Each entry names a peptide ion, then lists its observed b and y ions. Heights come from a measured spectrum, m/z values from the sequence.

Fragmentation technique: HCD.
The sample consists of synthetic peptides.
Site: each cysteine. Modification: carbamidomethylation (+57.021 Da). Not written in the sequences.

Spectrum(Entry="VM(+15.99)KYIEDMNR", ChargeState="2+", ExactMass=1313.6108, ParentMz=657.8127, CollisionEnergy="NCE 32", mass_to_charge=[175.12, 247.11, 289.16, 375.21, 420.20, 534.76, 538.27, 608.28, 664.27, 777.36, 940.42, 1068.51], RelativeIntensity=[18, 23, 5, 10, 25, 32, 11, 22, 43, 76, 100, 77], annotation=["y1", "b2", "y2", "b3", "y3", "y8²⁺", "b4", "y9²⁺", "y5", "y6", "y7", "y8"])

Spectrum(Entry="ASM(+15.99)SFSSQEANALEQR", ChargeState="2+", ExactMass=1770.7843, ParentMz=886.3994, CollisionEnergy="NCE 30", mass_to_charge=[159.08, 175.12, 303.18, 306.11, 393.14, 432.22, 540.21, 545.30, 616.34, 627.24, 714.28, 730.38, 801.42, 842.33, 930.46, 971.38, 1058.52, 1145.55, 1156.46, 1227.49, 1232.59, 1379.66, 1466.69], RelativeIntensity=[2, 12, 34, 9, 12, 29, 5, 22, 21, 4, 1, 30, 45, 2, 43, 3, 30, 56, 1, 2, 100, 24, 27], annotation=["b2", "y1", "y2", "b3", "b4", "y3", "b5", "y4", "y5", "b6", "b7", "y6", "y7", "b8", "y8", "b9", "y9", "y10", "b11", "b12", "y11", "y12", "y13"])

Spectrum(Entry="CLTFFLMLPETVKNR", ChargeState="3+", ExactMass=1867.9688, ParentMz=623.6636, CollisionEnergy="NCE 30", mass_to_charge=[175.12, 274.12, 289.16, 309.19, 375.17, 417.26, 422.24, 478.78, 516.33, 544.30, 600.84, 617.37, 669.31, 674.38, 746.42, 747.91, 782.39, 798.43, 843.47, 854.98, 913.43, 956.55, 1087.59, 1200.68, 1347.75], RelativeIntensity=[3, 20, 1, 1, 14, 4, 39, 10, 3, 9, 11, 10, 3, 14, 5, 9, 6, 22, 100, 1, 4, 17, 13, 4, 3], annotation=["y1", "b2", "y2", "y5²⁺", "b3", "y3", "y7²⁺", "y8²⁺", "y4", "y9²⁺", "y10²⁺", "y5", "b5", "y11²⁺", "y6", "y12²⁺", "b6", "y13²⁺", "y7", "y14²⁺", "b7", "y8", "y9", "y10", "y11"])

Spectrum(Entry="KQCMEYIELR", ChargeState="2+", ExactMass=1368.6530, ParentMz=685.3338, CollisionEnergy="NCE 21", mass_to_charge=[175.12, 257.16, 288.20, 621.29, 693.39, 822.44, 953.48, 1082.46, 1113.51, 1241.57], RelativeIntensity=[7, 8, 52, 100, 9, 14, 26, 42, 66, 50], annotation=["y1", "b2", "y2", "y9²⁺", "y5", "y6", "y7", "b8", "y8", "y9"])

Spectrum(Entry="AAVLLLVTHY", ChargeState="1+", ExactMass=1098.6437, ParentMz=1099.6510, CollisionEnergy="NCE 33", mass_to_charge=[242.15, 319.14, 355.23, 420.19, 468.32, 519.26, 581.40, 632.34, 680.47, 745.42, 781.52, 858.51, 918.58], RelativeIntensity=[53, 63, 85, 48, 100, 24, 50, 15, 10, 9, 5, 5, 6], annotation=["b3", "y2", "b4", "y3", "b5", "y4", "b6", "y5", "b7", "y6", "b8", "y7", "b9"])

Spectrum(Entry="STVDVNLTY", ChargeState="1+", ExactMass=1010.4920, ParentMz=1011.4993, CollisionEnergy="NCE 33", mass_to_charge=[182.08, 189.09, 283.13, 288.16, 396.21, 403.18, 502.25, 510.26, 616.29, 729.38, 830.43], RelativeIntensity=[3, 35, 25, 6, 3, 100, 27, 3, 16, 32, 3], annotation=["y1", "b2", "y2", "b3", "y3", "b4", "b5", "y4", "b6", "b7", "b8"])

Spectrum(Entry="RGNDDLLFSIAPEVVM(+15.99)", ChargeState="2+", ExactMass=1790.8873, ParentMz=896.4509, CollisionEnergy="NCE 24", mass_to_charge=[166.05, 265.12, 364.19, 443.20, 509.75, 558.23, 566.29, 590.29, 601.81, 650.34, 661.32, 671.31, 714.86, 764.39, 774.41, 784.39, 813.93, 861.44, 931.46, 1008.51, 1018.50, 1121.59, 1131.58, 1202.62, 1428.71, 1527.78, 1626.85], RelativeIntensity=[20, 24, 5, 1, 1, 2, 3, 64, 12, 1, 36, 3, 9, 12, 2, 11, 4, 7, 18, 3, 7, 1, 44, 100, 8, 20, 9], annotation=["y1", "y2", "y3", "b4", "b9²⁺", "b5", "b10²⁺", "y5", "b11²⁺", "b12²⁺", "y6", "b6", "b13²⁺", "b14²⁺", "y7", "b7", "b15²⁺", "y8", "b8", "y9", "b9", "y10", "b10", "b11", "b13", "b14", "b15"])

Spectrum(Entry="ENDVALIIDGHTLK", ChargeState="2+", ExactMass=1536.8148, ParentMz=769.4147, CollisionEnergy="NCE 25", mass_to_charge=[147.11, 244.09, 359.12, 458.19, 529.23, 555.32, 642.31, 647.87, 670.35, 755.39, 783.44, 896.52, 1009.60, 1080.64], RelativeIntensity=[7, 4, 29, 35, 27, 19, 21, 5, 30, 16, 80, 81, 69, 100], annotation=["y1", "b2", "b3", "b4", "b5", "y5", "b6", "y12²⁺", "y6", "b7", "y7", "y8", "y9", "y10"])

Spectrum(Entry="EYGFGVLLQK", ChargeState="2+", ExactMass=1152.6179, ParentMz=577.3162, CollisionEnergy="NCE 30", mass_to_charge=[147.11, 275.17, 293.11, 329.22, 350.13, 388.26, 402.75, 431.26, 501.34, 512.79, 554.22, 600.41, 653.29, 657.43, 766.38, 804.50, 861.52, 1024.58], RelativeIntensity=[15, 21, 10, 1, 6, 26, 6, 1, 45, 2, 1, 14, 1, 100, 1, 16, 67, 2], annotation=["y1", "y2", "b2", "y6²⁺", "b3", "y3", "y7²⁺", "y8²⁺", "y4", "y9²⁺", "b5", "y5", "b6", "y6", "b7", "y7", "y8", "y9"])

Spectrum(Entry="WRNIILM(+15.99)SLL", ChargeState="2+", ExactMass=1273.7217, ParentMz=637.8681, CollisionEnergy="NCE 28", mass_to_charge=[132.10, 245.19, 332.22, 342.20, 343.19, 398.75, 472.26, 479.25, 515.78, 570.31, 592.34, 683.40, 796.48, 943.52, 1030.55, 1143.63], RelativeIntensity=[12, 26, 6, 4, 4, 7, 20, 10, 35, 18, 5, 61, 64, 48, 100, 17], annotation=["y1", "y2", "y3", "b5²⁺", "b2", "b6²⁺", "b7²⁺", "y4", "b8²⁺", "b4", "y5", "b5", "b6", "b7", "b8", "b9"])

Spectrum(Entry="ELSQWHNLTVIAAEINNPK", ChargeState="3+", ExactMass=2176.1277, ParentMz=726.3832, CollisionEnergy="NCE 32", mass_to_charge=[147.11, 243.13, 244.17, 358.21, 393.21, 472.25, 504.75, 555.27, 585.33, 585.34, 604.81, 644.30, 661.35, 696.87, 714.38, 781.36, 785.42, 856.45, 895.41, 967.49, 968.01, 969.54, 1008.49, 1068.60, 1109.54, 1169.65, 1208.61, 1321.69], RelativeIntensity=[11, 10, 45, 24, 3, 36, 5, 10, 45, 45, 8, 4, 5, 3, 54, 9, 98, 100, 10, 2, 4, 42, 16, 7, 22, 4, 25, 5], annotation=["y1", "b2", "y2", "y3", "y7²⁺", "y4", "b8²⁺", "b9²⁺", "y11²⁺", "y5", "b10²⁺", "b5", "b11²⁺", "b12²⁺", "y6", "b6", "y7", "y8", "b7", "b17²⁺", "y17²⁺", "y9", "b8", "y10", "b9", "y11", "b10", "b11"])

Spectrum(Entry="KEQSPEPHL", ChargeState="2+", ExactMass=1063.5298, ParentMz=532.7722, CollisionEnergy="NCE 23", mass_to_charge=[258.14, 269.16, 366.21, 386.20, 467.22, 473.24, 592.31, 679.34, 699.33, 796.38, 807.40, 936.44], RelativeIntensity=[6, 12, 78, 9, 93, 12, 25, 25, 100, 13, 21, 45], annotation=["b2", "y2", "y3", "b3", "b8²⁺", "b4", "y5", "y6", "b6", "b7", "y7", "y8"])

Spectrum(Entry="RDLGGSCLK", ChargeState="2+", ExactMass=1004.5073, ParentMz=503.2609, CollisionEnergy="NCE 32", mass_to_charge=[147.11, 250.13, 260.20, 272.14, 293.65, 373.67, 385.22, 420.23, 430.21, 442.24, 499.26, 507.26, 564.28, 586.29, 621.30, 734.39, 746.33, 849.41, 859.41], RelativeIntensity=[89, 2, 33, 12, 10, 3, 6, 8, 2, 8, 21, 4, 4, 48, 7, 8, 100, 5, 45], annotation=["y1", "b5²⁺", "y2", "b2", "b6²⁺", "b7²⁺", "b3", "y3", "b8²⁺", "b4", "b5", "y4", "y5", "b6", "y6", "y7", "b7", "y8", "b8"])

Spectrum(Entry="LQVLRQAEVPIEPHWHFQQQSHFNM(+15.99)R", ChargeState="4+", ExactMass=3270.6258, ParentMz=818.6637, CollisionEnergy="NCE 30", mass_to_charge=[175.12, 242.15, 341.22, 360.67, 436.20, 469.77, 519.31, 567.84, 583.27, 632.62, 720.32, 738.33, 745.68, 778.70, 831.37, 899.90, 938.54, 948.43, 967.52, 1012.95, 1037.61, 1069.49, 1118.02, 1376.79], RelativeIntensity=[16, 35, 7, 5, 6, 31, 5, 4, 7, 62, 7, 20, 55, 5, 21, 14, 95, 76, 5, 19, 100, 16, 48, 31], annotation=["y1", "b2", "b3", "y5²⁺", "y3", "b8²⁺", "b9²⁺", "b10²⁺", "y4", "y14³⁺", "y5", "y11²⁺", "y17³⁺", "y18³⁺", "y12²⁺", "y13²⁺", "b8", "y14²⁺", "b16²⁺", "y15²⁺", "b9", "y16²⁺", "y17²⁺", "b12"])